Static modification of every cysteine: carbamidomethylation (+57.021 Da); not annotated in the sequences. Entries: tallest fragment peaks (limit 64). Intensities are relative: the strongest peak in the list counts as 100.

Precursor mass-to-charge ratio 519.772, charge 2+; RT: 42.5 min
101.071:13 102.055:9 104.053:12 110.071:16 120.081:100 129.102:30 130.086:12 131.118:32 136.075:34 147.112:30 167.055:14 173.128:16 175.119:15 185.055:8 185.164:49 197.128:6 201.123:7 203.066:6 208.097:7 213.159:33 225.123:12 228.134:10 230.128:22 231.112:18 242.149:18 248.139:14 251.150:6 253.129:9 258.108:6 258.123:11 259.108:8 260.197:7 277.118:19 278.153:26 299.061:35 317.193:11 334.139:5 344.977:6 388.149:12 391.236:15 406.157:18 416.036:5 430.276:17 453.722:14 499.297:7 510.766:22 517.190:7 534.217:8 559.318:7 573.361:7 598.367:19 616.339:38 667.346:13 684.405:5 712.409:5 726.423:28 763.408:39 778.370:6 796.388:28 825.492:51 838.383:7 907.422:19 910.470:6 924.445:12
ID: QFFGEIAAR (0.99)
Modified residues: none
Theoretical neutral mass: 1037.5294 Da
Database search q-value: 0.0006
Source protein: Beta-hexosaminidase (LOC116287940, A0A6P8HD84)
Labelled peaks:
101.071 13 a1
102.055 9 imm E
104.053 12 none
110.071 16 none
120.081 100 imm F
129.102 30 none
130.086 12 none
131.118 32 none
136.075 34 none
147.112 30 none
167.055 14 none
173.128 16 none
175.119 15 y1
185.055 8 none
185.164 49 none
197.128 6 none
201.123 7 none
203.066 6 none
208.097 7 none
213.159 33 none
225.123 12 none
228.134 10 none
230.128 22 none
231.112 18 none
242.149 18 none
248.139 14 a2
251.150 6 none
253.129 9 none
258.108 6 none
258.123 11 b2-18
259.108 8 b2-17
260.197 7 none
277.118 19 none
278.153 26 none
299.061 35 none
317.193 11 y3
334.139 5 internal FGE
344.977 6 none
388.149 12 none
391.236 15 none
406.157 18 none
416.036 5 none
430.276 17 y4
453.722 14 none
499.297 7 none
510.766 22 p-18^2+
517.190 7 none
534.217 8 none
559.318 7 y5
573.361 7 none
598.367 19 none
616.339 38 y6
667.346 13 none
684.405 5 none
712.409 5 none
726.423 28 none
763.408 39 y7
778.370 6 none
796.388 28 none
825.492 51 none
838.383 7 none
907.422 19 none
910.470 6 y8
924.445 12 none

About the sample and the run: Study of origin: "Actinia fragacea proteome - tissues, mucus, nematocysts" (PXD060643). This sample is of Actinia fragacea origin. The digest was prepared with trypsin. Instrument = Q Exactive HF.